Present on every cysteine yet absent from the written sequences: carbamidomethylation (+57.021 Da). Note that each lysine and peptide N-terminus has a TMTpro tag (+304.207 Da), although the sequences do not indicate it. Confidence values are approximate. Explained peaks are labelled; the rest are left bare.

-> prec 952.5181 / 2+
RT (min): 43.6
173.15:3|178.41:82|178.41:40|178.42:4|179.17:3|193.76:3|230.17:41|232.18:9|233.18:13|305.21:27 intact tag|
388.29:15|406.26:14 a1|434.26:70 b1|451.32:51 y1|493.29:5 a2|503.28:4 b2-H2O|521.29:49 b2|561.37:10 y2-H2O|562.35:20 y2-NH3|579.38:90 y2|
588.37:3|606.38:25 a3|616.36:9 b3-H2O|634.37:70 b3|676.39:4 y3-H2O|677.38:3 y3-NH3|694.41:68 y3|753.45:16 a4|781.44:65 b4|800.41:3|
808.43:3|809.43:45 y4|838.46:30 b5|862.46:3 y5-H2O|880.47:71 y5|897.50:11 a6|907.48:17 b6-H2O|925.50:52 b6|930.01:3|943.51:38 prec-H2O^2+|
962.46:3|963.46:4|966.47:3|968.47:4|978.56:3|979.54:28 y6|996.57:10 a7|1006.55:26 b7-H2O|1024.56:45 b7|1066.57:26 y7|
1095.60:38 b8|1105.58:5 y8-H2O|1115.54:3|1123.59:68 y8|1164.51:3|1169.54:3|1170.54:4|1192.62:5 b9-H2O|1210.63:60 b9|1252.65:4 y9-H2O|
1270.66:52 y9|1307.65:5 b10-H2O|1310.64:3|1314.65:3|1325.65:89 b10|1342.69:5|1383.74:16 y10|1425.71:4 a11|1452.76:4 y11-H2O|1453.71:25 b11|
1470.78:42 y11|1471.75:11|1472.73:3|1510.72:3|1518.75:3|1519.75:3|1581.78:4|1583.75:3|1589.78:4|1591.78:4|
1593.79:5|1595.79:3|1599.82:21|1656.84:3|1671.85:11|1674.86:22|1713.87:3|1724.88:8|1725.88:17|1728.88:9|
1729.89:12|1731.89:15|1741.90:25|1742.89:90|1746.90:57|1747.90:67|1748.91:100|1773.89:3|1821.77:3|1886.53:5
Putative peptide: ESLFGSVADDQK, very strong, 99%
PTMs: only the fixed ones
Monoisotopic mass: 1903.0184 Da
Explained intensity: 64%
Peptide ends: one end was not made by the enzyme
Residues the ladder does not order: none

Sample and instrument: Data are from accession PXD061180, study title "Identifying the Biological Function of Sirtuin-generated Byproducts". Organism(s): Homo sapiens. Sample details: strain: HCT116; material: cell lysate; extract: soluble fraction after 48-58 °C heat gradient; multiplexed treatments: water control, O-acetyl-ADP-ribose, ADP-ribose, nicotinamide, NAD, AMP (1 mM each). For digestion, trypsin was used. Instrument: Orbitrap Fusion Lumos (fragmentation by HCD).